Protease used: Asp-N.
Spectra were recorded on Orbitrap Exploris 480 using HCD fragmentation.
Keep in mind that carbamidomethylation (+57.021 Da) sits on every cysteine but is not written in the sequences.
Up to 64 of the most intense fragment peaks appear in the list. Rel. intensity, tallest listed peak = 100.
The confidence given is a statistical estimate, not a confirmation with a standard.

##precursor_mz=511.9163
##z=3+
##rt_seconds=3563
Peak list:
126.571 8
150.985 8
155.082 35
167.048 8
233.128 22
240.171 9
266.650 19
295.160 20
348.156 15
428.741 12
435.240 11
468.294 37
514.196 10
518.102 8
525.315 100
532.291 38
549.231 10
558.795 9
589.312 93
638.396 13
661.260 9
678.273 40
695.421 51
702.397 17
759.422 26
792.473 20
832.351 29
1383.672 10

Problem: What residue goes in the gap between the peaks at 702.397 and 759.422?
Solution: The residue matching the gap of 57.025 is glycine (G), residue mass 57.021.

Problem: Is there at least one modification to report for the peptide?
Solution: Reportable modification: yes; oxidation on M13.

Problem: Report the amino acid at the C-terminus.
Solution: Residue: arginine (R).

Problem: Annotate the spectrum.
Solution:
435.240: y3 +LM[+15.9949]R
532.291: y4 +P
266.650: y4++
589.312: y5 +G
295.160: y5++
702.397: y6 +I
759.422: y7 +G
428.741: y8++ +P
348.156: b3 +PYS
549.231: b5 +SN
678.273: b6 +E
832.351: b8 +PG
468.294: y4-CH4SO
525.315: y5-CH4SO
638.396: y6-CH4SO
695.421: y7-CH4SO
792.473: y8-CH4SO
233.128: a2
155.082: int(PG)

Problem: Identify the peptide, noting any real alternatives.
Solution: PYSSNEPGIGPLM[+15.9949]R
P(correct): 0.99

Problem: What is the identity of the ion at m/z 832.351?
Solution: The peak at m/z 832.351 comes from b8, that is, the first 8 residues (PYSSNEPG), charge 1+.